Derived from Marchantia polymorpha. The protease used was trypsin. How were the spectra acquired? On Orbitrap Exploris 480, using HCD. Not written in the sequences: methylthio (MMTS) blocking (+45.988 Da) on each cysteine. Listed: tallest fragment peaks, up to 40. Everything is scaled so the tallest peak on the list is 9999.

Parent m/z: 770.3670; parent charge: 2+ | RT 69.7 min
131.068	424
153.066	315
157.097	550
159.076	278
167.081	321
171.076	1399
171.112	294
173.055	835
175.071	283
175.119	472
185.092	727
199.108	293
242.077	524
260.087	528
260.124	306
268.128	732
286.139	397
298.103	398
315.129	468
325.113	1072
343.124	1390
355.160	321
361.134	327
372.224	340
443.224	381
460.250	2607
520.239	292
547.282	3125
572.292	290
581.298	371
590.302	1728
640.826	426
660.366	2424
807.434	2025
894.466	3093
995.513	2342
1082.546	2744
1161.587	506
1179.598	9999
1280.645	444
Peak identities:
* 175.119 = y1 +R
* 460.250 = y4 +PST
* 547.282 = y5 +S
* 660.366 = y6 +L
* 807.434 = y7 +F
* 894.466 = y8 +S
* 995.513 = y9 +T
* 1082.546 = y10 +S
* 1179.598 = y11 +P
* 590.302 = y11++
* 1280.645 = y12 +T
* 640.826 = y12++
* 173.055 = b2 +GN[Deamidated]
* 260.087 = b3 +S
* 361.134 = b4 +T
* 443.224 = y4-NH3
* 1161.587 = y11-H2O
* 581.298 = y11-H2O++
* 242.077 = b3-H2O
* 343.124 = b4-H2O
* 157.097 = int PS-CO
* 167.081 = int PS-H2O
* 171.112 = int TP-CO
* 185.092 = int PS
* 199.108 = int TP
* 268.128 = int STP-H2O
* 286.139 = int STP
* 520.239 = int PSTSF
Interpretation: GN[Deamidated]STPSTSFLSPSTR
How sure: almost certain, 98%
Modified residues: deamidation on N2
Molecular formula: C64H102N18O26
Precursor error: -1.2 ppm
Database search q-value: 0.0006
Neutral mass: 1538.719 Da
Residues the ladder does not order: G1-N2, P12-T14